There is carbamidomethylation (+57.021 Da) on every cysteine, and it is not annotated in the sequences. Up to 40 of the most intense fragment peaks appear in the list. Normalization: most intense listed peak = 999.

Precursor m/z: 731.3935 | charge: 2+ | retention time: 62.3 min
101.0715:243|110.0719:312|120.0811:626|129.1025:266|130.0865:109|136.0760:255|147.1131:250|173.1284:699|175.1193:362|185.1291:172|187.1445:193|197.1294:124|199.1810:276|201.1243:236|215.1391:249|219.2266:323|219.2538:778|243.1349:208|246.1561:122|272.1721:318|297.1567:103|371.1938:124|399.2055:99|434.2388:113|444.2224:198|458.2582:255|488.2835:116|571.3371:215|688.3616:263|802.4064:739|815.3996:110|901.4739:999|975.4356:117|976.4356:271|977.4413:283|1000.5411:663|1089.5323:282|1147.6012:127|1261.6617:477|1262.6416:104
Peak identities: 175.1193 y1+, 246.1561 y2+, 488.2835 y4+, 688.3616 y6+, 802.4064 y7+, 901.4739 y8+, 1000.5411 y9+, 1147.6012 y10+, 1261.6617 y12+, 201.1243 b2+, 297.1567 b4-H2O+, 444.2224 b5-H2O+, 173.1284 a2+, 215.1391 internal EL-CO, 243.1349 internal EL, 120.0811 imm(F)
Likeliest peptide: SLGGFVVNAELEAR [very likely]
Monoisotopic mass: 1460.7623 Da; Bonds covered: 9 of 13; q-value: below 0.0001; Precursor neutral mass: 1460.772 Da; Order taken from the database: S1-L2, A9-E10, L11-E12

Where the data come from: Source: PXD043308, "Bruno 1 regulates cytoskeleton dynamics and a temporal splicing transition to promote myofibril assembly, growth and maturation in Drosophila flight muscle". Sample from Drosophila melanogaster. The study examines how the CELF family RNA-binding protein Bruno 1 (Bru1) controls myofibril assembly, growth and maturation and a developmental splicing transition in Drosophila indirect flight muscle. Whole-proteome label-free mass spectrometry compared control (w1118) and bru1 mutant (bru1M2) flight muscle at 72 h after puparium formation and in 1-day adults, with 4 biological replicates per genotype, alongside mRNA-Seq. Sample conditions: material: flight muscle. Digest: trypsin. Fragment spectra were generated by HCD and measured on Q Exactive HF.